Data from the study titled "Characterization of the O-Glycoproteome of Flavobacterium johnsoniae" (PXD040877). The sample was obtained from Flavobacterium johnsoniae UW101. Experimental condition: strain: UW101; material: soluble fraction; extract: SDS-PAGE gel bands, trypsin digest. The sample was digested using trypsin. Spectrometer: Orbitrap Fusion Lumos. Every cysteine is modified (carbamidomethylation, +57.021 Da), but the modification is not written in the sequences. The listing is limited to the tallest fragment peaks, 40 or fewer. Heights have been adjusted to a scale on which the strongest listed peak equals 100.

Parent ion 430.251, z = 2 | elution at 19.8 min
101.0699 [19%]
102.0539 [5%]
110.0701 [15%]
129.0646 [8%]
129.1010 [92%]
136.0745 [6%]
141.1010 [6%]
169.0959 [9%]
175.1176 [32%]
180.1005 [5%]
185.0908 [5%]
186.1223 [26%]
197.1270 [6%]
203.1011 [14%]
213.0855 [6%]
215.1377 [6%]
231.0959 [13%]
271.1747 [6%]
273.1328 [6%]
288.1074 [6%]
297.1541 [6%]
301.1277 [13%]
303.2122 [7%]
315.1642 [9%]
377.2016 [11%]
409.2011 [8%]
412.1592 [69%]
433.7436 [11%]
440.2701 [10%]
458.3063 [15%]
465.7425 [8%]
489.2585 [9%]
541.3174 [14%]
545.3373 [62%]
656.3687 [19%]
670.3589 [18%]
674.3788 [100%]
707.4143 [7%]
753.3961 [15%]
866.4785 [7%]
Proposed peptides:
  GKESGLIR, 99%
Molecular formula: C36H66N12O12; Monoisotopic mass: 858.4923 Da; Explained intensity: 41%; Bond coverage: 4 of 7; Organism: Flavobacterium johnsoniae; Stretches of unproven order: G1-K2, G5-I7
Fragment matches: 674.3788 is y6; 545.3373 is y5; 175.1176 is y1; 186.1223 is b2; 656.3687 is y6-18; 458.3063 is y4; 169.0959 is b2-17; 315.1642 is b3; 297.1541 is b3-18; 271.1747 is y2-17; 102.0539 is Imm-E